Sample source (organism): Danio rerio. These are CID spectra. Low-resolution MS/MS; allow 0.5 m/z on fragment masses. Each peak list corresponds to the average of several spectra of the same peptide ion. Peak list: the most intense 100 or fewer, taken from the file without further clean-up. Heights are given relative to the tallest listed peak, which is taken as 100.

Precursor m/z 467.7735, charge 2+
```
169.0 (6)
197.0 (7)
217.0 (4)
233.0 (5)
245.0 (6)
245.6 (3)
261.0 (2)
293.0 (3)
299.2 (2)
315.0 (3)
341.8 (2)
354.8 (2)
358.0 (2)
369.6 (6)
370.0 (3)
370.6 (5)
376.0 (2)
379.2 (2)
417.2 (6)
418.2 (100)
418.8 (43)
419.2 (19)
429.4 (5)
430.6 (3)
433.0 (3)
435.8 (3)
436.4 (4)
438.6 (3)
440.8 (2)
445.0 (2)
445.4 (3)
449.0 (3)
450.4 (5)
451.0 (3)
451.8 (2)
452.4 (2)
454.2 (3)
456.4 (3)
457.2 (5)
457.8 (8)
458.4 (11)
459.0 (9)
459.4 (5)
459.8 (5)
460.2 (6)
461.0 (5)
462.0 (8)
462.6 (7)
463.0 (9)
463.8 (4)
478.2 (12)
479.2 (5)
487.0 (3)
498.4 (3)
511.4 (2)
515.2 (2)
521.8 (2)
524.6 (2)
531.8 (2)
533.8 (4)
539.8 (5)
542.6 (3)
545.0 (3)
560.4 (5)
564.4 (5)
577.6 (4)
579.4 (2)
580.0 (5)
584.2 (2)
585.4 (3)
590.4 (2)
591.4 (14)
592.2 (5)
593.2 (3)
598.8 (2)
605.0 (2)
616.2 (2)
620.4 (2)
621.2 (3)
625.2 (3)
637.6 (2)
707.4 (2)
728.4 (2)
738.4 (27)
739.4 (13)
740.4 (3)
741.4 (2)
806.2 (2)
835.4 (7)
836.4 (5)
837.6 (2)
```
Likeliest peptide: VPFIYAPK (prob. 95%)
Formula: C48H71N9O10; Calculated monoisotopic mass: 933.5324 Da; Share of listed intensity explained: 37%; Cleavages seen: 4 of 7; Residues whose order the peaks leave open: Y5-K8
Peak identities: 197.0 (b(2)) | 418.2 (y(7) 2+) | 457.2 (b(4)) | 459.0 (precursor-H2O 2+) | 478.2 (y(4)) | 479.2 (y(4) iso1) | 591.4 (y(5)) | 738.4 (y(6)) | 739.4 (y(6) iso1) | 835.4 (y(7))